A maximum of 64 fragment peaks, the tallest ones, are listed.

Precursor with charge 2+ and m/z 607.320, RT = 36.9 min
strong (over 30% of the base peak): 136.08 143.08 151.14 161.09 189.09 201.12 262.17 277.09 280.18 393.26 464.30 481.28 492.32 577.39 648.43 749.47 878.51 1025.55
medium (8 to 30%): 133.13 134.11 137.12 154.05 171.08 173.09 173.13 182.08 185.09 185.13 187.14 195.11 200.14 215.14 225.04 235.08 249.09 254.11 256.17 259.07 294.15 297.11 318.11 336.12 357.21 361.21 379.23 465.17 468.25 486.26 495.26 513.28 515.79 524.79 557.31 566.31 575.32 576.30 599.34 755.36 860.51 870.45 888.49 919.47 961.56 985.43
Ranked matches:
1. TSM[+15.9949]ETALALEK[+4.0251] (confidence 99%)
Calculated mass: 1212.6210 Da; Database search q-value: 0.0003; From protein: F-box only protein 22 (FBXO22, Q8NEZ5); Position in protein: 127-137; Species: Homo sapiens; Measured neutral mass: 1212.625 Da
Peak annotations: y1+ at 151.14, y2+ at 280.18, y3+ at 393.26, y4+ at 464.30, y5+ at 577.39, y6+ at 648.43, y7+ at 749.47, y8+ at 878.51, y9+ at 1025.55, y9++ at 513.28, b2+ at 189.09, b3+ at 336.12, b4+ at 465.17, y1-H2O+ at 133.13, y1-NH3+ at 134.11, y2-H2O+ at 262.17, y8-H2O+ at 860.51, y9-CH4SO++ at 481.28, b2-H2O+ at 171.08, b3-H2O+ at 318.11, a2+ at 161.09, parent-CH4SO++ at 575.32, int. TA at 173.09, int. AL at 185.13, int. SM[+15.9949] at 235.08, int. M[+15.9949]E-CO at 249.09, int. ALA at 256.17, int. M[+15.9949]E-H2O at 259.07, int. M[+15.9949]E at 277.09, int. TALA at 357.21

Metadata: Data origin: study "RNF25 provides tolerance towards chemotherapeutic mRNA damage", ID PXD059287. The sample derives from Homo sapiens. Sample details: strain: HAP1; material: cells; dose: 5 µM; time: 4 hours; extract: diGly (ubiquitin remnant) peptide enrichment. The proteins underwent trypsin digestion. MS/MS on Q Exactive Plus, fragmentation by HCD.